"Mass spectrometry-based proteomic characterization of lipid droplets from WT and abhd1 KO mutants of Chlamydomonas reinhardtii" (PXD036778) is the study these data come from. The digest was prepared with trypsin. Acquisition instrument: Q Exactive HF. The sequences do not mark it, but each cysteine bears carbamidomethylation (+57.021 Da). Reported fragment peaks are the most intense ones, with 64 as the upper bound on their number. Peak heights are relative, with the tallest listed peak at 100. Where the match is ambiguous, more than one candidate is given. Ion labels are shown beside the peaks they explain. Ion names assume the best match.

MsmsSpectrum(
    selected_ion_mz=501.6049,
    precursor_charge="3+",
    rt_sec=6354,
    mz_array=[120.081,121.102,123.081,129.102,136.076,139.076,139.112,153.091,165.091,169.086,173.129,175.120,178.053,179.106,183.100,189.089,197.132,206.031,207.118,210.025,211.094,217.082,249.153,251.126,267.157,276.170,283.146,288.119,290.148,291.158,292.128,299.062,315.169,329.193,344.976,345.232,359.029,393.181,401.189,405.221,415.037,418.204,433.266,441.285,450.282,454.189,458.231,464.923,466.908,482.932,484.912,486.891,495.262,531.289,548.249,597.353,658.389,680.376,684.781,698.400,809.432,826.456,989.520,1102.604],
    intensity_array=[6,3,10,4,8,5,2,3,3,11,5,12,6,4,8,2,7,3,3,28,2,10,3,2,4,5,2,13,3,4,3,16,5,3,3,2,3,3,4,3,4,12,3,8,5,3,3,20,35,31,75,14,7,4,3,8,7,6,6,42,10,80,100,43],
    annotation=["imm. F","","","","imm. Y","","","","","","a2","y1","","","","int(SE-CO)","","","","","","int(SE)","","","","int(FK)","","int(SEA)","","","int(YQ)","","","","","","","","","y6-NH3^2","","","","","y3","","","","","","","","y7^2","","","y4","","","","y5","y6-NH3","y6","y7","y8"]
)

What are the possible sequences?
LSEALYQTFFKR (confidence 0.99)

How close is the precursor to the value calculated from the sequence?
Calc. m/z 501.6049, error 0.0 ppm.

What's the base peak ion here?
For m/z 989.520, the assignment is y7: the last 7 residues (YQTFFKR), charge 1+.

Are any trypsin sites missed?
1; cleavage was missed after K11.